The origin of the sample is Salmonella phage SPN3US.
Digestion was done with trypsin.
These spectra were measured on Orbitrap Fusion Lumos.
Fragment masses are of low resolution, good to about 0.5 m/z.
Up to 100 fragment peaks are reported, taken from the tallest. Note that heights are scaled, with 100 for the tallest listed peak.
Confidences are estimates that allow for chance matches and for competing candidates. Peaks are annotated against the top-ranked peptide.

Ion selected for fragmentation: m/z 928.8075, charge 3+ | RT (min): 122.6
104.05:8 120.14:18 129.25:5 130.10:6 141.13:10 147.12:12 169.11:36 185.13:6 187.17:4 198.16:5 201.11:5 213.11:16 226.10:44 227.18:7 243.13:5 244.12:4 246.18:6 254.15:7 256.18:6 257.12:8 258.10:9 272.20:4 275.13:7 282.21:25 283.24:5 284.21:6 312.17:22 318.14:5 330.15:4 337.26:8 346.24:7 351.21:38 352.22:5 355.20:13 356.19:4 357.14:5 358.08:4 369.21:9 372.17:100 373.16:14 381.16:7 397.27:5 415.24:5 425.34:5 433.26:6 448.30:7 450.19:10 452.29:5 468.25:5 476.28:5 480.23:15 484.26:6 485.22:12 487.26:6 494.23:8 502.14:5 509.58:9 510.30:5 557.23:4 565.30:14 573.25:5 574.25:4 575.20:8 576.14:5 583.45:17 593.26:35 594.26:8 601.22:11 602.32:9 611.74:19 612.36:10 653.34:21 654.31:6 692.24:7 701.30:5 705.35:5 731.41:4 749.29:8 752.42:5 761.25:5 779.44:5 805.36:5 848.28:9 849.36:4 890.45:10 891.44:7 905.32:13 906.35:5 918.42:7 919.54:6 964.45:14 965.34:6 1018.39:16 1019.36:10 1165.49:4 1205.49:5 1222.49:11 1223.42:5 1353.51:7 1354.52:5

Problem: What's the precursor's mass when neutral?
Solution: With 1.00728 as the proton mass, (m/z − 1.00728) × 3 = 2783.401 Da.

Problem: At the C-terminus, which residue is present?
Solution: It is glutamine (Q).

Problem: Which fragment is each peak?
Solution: 147.12 -> y1, 275.13 -> y2, 372.17 -> y3, 485.22 -> y4, 653.34 -> y6, 752.42 -> y7, 964.45 -> y9, 487.26 -> b4, 749.29 -> b6, 848.28 -> b7, 905.32 -> b8, 1018.39 -> b9, 1165.49 -> b10, 583.45 -> b10^2+, 1222.49 -> b11, 611.74 -> b11^2+, 1353.51 -> b12, 257.12 -> y2-18, 258.10 -> y2-17, 355.20 -> y3-17, 468.25 -> y4-17, 330.15 -> a3, 104.05 -> M immonium, 356.19 -> y3-17 iso1, 373.16 -> y3 iso1, 654.31 -> y6 iso1, 906.35 -> b8 iso1, 965.34 -> y9 iso1, 1019.36 -> b9 iso1, 1223.42 -> b11 iso1, 1354.52 -> b12 iso1

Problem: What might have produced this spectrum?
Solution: M(ox)PLEDFVGLFGMPALSVPDVPALPQQ
Posterior probability: 0.99

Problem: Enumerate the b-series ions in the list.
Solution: b4, b6, b7, b8, b9, b10, b11 and b12.